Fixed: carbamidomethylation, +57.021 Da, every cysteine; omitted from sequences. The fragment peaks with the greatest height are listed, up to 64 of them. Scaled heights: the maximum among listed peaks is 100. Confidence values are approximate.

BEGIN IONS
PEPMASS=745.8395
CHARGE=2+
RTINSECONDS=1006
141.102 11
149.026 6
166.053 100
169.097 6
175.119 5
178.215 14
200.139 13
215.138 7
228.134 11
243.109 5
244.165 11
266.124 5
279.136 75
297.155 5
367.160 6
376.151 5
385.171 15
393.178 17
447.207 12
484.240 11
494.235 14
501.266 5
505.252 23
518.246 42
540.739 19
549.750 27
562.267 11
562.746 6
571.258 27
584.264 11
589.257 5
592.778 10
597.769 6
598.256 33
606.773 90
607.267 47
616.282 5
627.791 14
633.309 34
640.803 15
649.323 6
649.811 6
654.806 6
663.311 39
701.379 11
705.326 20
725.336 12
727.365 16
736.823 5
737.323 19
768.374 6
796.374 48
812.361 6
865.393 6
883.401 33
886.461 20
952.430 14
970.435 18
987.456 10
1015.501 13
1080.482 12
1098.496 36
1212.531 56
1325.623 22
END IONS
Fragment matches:
141.102	a2
166.053	y1
169.097	b2
200.139	internal NL-CO
215.138	y2-CH4SO
228.134	internal NL
243.109	internal QN
266.124	internal QH
279.136	y2
297.155	internal PAQ
376.151	y3-NH3
393.178	y3
505.252	b5
540.739	b10-H2O^2
549.750	b10^2
562.267	internal PAQHQ
597.769	b11-H2O^2
598.256	b11-NH3^2
606.773	b11^2
607.267	b11^2 13C
616.282	b6-NH3
633.309	b6
654.806	b12-NH3^2
663.311	b12^2
725.336	internal PAQHQY
736.823	prec-H2O^2
737.323	prec-NH3^2
768.374	a7
796.374	b7
865.393	b8-H2O
883.401	b8
952.430	b9-H2O
970.435	b9
1080.482	b10-H2O
1098.496	b10
1212.531	b11
1325.623	b12
Proposed peptides: {"APAQHQYSSQNLM[+15.9949]": "very high"}
Modified residues: oxidation on M13
Chemical formula: C62H95N19O22S
Monoisotopic mass: 1489.6620 Da
Precursor mass error: +1.7 ppm
Share of listed intensity explained: 73%
Backbone bonds with an ion: 9 of 12

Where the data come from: Which instrument and fragmentation? Orbitrap Fusion ETD and HCD. No biological sample was used; the peptides were synthesised.